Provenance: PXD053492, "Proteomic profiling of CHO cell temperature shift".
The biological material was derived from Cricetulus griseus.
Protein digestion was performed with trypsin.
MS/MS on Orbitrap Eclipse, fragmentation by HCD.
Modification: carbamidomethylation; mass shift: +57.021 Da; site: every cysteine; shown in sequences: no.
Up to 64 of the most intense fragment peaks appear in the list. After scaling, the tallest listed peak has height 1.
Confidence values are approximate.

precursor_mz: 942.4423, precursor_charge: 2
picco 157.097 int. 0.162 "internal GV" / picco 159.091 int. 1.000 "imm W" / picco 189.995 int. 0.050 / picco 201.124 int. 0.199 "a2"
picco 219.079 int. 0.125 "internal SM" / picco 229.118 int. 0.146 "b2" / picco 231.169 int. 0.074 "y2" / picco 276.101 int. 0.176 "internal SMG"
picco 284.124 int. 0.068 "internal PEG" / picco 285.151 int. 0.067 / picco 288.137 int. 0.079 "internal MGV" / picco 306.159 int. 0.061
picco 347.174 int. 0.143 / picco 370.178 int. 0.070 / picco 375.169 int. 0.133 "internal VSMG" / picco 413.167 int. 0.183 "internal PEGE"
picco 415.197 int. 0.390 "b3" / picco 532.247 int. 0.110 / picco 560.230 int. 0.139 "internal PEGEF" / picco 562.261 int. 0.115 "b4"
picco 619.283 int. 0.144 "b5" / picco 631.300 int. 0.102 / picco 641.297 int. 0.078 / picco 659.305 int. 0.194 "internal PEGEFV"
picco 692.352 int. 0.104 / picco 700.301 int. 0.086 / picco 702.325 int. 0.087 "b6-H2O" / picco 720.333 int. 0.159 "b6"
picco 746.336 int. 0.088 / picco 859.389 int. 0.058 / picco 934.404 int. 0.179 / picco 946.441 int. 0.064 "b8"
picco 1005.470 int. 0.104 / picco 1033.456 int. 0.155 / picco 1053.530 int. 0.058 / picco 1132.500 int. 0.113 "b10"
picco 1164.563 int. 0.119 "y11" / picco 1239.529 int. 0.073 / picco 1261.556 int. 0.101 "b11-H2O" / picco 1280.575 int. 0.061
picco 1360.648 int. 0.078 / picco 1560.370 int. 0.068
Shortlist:
  DIWFGTPEGEFVSMGVI, 99%
Formula: C88H126N18O26S | Monoisotopic mass: 1882.8811 Da | Precursor error: -5.9 ppm | Share of listed intensity explained: 69% | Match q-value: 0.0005 | Source protein: Malate dehydrogenase (Mdh1, G3HDQ2) | Observed mass: 1882.870 Da | Termini: one end was not made by the enzyme | Stretches of unproven order: D1-I2, P7-E8, G9-E10, F11-G15, V16-I17